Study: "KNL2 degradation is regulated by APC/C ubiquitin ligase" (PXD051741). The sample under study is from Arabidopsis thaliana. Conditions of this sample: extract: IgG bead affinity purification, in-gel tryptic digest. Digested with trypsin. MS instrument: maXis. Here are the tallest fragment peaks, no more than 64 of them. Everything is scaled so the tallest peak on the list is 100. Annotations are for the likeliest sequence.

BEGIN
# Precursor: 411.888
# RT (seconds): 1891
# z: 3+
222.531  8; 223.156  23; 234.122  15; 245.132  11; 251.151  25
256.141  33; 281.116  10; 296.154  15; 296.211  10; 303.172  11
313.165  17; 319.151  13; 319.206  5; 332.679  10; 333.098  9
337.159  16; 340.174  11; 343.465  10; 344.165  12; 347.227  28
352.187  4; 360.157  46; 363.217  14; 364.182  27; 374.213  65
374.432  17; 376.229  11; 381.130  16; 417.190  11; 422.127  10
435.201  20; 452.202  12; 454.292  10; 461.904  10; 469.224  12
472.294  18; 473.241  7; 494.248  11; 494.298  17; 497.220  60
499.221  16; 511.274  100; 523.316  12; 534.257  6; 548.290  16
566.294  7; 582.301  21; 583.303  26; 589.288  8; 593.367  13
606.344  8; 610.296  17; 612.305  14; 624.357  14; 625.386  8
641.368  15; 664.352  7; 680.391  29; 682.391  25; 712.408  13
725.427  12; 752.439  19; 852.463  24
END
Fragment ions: a2 223.16, b2 251.15, y4(2+) 256.14, y2 303.17, internal HAQ 337.16, internal LMD 360.16, b3-18 364.18, y3 374.21, a4 469.22, internal LMDL 473.24, y4-17 494.25, b4 497.22, y4 511.27, b5 610.30, y5 624.36, y7 852.46
Likeliest peptide: HLMDLLHAQR
Chance of being right: 99%
Modified residues: none
Formula: C53H88N18O14S
Calculated monoisotopic mass: 1232.6448 Da
Share of listed intensity explained: 44%
Specificity: one end was not made by the enzyme
Order not fixed by the main ion series: H1-L2, Q9-R10